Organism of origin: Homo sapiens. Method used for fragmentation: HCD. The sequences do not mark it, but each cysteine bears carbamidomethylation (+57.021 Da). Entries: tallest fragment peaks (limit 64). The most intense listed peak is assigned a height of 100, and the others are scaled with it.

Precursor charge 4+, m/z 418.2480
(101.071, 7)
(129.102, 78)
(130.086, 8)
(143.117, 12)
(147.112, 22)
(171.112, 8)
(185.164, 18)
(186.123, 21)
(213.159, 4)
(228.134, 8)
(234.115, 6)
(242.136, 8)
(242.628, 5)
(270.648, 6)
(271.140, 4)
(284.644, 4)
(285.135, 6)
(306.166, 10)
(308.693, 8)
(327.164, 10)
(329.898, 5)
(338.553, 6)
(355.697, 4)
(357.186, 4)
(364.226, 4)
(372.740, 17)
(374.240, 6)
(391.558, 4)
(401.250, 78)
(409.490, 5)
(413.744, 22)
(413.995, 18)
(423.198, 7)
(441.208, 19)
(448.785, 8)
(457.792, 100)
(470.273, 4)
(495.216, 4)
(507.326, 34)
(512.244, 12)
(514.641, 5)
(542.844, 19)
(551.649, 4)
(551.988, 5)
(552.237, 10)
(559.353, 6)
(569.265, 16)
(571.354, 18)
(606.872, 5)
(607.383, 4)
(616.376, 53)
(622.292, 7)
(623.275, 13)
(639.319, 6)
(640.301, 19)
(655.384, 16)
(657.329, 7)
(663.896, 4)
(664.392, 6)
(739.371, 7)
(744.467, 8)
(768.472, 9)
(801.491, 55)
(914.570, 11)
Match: QSKNAGAVIGKGGKNIK
Match confidence: secure
Modifications: none
Formula: C71H128N24O22
Theoretical neutral mass: 1668.9635 Da
Organism: Homo sapiens
Observed mass: 1668.963 Da
Order not shown by the fragments: S2-K3, G13-K14, N15-I16
Fragment matches: y9^2 457.792, y1-18 129.102, y8^2 401.250, y8 801.491, y6 616.376, y10^2 507.326, prec-18^4 413.744, y1 147.112, internal GK 186.123, y11^2 542.844, b4-17 441.208, b7-17 640.301, internal VI-28 185.164, y12^2 571.354, prec-17^4 413.995, y7^2 372.740, b6-17 569.265, y14-17^2 655.384, b5-17 512.244, internal AV-28 143.117, y9 914.570, b3-17 327.164, internal AV 171.112, y1-17 130.086, internal NI 228.134, y6^2 308.693, y7 744.467, b8-17 739.371, b7 657.329, a1 101.071, b7-18 639.319, y10^3 338.553, y5 559.353, y3 374.240, b6-17^2 285.135, y14^2 13C 664.392, y13^2 606.872, y16^3 514.641, y14^2 663.896, y7-17^2 364.226, internal VI 213.159, b6-18^2 284.644, internal GGKN 357.186